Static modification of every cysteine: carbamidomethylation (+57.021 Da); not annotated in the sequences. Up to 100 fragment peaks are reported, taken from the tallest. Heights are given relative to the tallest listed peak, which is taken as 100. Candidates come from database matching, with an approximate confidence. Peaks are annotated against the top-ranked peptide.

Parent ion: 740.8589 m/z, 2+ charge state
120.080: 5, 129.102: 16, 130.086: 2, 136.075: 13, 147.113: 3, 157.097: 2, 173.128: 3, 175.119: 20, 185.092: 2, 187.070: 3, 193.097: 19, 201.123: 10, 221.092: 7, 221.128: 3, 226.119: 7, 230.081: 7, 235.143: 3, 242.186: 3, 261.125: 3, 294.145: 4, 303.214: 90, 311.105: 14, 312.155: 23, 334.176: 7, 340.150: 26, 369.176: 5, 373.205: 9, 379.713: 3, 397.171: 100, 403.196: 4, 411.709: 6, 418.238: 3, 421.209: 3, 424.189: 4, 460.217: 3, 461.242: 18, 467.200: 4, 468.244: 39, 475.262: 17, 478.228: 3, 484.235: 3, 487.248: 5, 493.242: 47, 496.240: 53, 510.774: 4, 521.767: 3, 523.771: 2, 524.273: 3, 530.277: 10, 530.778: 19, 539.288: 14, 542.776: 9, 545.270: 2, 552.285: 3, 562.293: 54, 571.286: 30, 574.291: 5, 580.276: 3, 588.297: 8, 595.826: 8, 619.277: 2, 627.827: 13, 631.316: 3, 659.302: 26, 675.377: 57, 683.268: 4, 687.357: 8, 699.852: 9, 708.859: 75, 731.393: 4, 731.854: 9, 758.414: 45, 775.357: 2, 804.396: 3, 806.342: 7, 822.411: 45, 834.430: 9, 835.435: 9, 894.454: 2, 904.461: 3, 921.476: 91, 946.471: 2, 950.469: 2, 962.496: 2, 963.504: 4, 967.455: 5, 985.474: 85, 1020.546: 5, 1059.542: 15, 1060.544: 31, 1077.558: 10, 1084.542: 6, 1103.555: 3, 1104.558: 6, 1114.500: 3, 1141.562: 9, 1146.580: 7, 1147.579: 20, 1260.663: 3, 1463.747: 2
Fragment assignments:
129.102 → GV-CO internal
136.075 → immonium Y
157.097 → GV internal
173.128 → LS-CO internal
175.119 → y1
201.123 → LS internal
261.125 → M[+15.9949]L internal
303.214 → y2
311.105 → YM[+15.9949] internal
312.155 → a3
340.150 → b3
369.176 → a4
379.713 → y7-CH4SO++
397.171 → b4
403.196 → y7-NH3++
411.709 → y7++
418.238 → y3
424.189 → YM[+15.9949]L internal
461.242 → y8-CH4SO++
468.244 → a5
475.262 → y4
478.228 → b5-H2O
484.235 → y8-H2O++
493.242 → y8++
496.240 → b5
510.774 → y9-CH4SO++
539.288 → y10-CH4SO++
542.776 → y9++
545.270 → y5-NH3
562.293 → y5
571.286 → y10++
595.826 → y11-CH4SO++
627.827 → y11++
659.302 → b6
675.377 → y6
708.859 → parent-CH4SO++
731.854 → parent-H2O++
758.414 → y7-CH4SO
804.396 → y7-H2O
806.342 → b7
822.411 → y7
921.476 → y8-CH4SO
985.474 → y8
1020.546 → y9-CH4SO
1084.542 → y9
1114.500 → b11-CH4SO
1141.562 → y10
ID: [-17.0265]-QDIGVYM[+15.9949]LSGDKR (99%)
Molecular formula: C63H101N17O22S | Calculated monoisotopic mass: 1479.7028 Da | Precursor mass error: +0.3 ppm | Organism: Pisum sativum
Probable co-eluting peptide: GYISPQFVTNPEK (2+, m/z 740.38): y1 147.113, b2 221.092, b3 334.176, y3 373.205, b4 421.209, y4 487.248, y5 588.297, y7 834.430, y8 962.496, y9 1059.542, y10 1146.580

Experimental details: The origin of the sample is Lathyrus oleraceus. Protease for the digest: trypsin. MS/MS acquired on Orbitrap Eclipse.